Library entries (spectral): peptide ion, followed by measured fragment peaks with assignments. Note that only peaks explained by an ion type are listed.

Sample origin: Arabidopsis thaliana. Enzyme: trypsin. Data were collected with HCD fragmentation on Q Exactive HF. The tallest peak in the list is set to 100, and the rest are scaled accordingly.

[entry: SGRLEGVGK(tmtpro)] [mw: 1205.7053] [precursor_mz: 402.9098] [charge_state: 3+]
Product m/z;Height (%);ion
102.056;16;imm E
112.087;17;imm R-17
226.164;22;y1^2
284.135;12;b3-17
301.161;21;b3
304.212;7;y3^2
305.214;78;tag ion
386.252;7;a4
414.246;6;b4
433.310;28;y1-18
451.320;87;y1
508.342;100;y2
515.294;20;a5
543.288;40;b5
572.315;28;a6
600.310;94;b6
P(correct): 0.99

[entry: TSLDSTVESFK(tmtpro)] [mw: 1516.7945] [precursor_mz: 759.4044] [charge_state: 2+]
Product m/z;Height (%);ion
102.055;21;imm E
120.081;40;imm F
161.092;16;a2
171.076;23;b2-18
173.128;13;internal SL-28
183.113;8;internal SL-18
189.087;37;b2
199.071;8;internal ES-18
201.123;23;internal SL
203.066;10;internal DS
217.082;11;internal ES
229.119;22;internal LD
284.160;24;b3-18
298.140;8;internal SLD-18
305.214;33;tag ion
316.150;24;internal SLD
399.187;13;b4-18
417.197;21;b4
451.320;100;y1
598.389;33;y2
685.420;64;y3
796.450;17;y4-18
814.461;60;y4
913.528;24;y5
P(correct): 0.99